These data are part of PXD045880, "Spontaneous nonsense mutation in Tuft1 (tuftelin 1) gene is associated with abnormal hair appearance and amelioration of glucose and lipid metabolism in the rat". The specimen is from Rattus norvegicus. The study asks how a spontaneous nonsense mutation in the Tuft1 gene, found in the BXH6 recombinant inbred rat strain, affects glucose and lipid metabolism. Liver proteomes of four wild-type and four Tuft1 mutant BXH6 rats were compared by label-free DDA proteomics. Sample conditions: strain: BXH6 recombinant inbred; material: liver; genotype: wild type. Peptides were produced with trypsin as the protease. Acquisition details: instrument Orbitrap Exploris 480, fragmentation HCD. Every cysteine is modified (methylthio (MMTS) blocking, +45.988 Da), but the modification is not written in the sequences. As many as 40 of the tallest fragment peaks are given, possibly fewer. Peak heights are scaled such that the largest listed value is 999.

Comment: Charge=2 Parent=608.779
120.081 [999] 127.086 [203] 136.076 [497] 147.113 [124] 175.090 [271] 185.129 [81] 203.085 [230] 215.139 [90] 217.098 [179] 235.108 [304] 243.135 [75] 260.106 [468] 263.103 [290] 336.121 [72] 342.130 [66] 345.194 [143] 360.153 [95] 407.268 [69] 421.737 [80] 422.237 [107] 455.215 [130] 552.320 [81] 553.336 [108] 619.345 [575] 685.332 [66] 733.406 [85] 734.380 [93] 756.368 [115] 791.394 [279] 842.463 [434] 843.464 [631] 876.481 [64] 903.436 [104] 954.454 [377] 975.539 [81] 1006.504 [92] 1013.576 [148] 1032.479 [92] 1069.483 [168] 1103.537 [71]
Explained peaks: [(147.113, "y1"), (407.268, "y3"), (619.345, "y5"), (791.394, "y7"), (954.454, "y8"), (1069.483, "y9"), (263.103, "b2"), (235.108, "a2"), (336.121, "int(DYG)"), (360.153, "int(PDF)"), (120.081, "Imm-F"), (136.076, "Imm-Y")]
Possible sequences:
1. FDYGDPDFIK | firm, 99%
Mods: none
Molecular formula: C58H77N11O18
Monoisotopic mass: 1215.5448 Da
Cleavages seen: 6 of 9
Source protein: Cytochrome P450 2D3 (Cyp2d3, P12938)
Measured neutral mass: 1215.543 Da
Residues the ladder does not order: G4-D5, P6-D7, F8-I9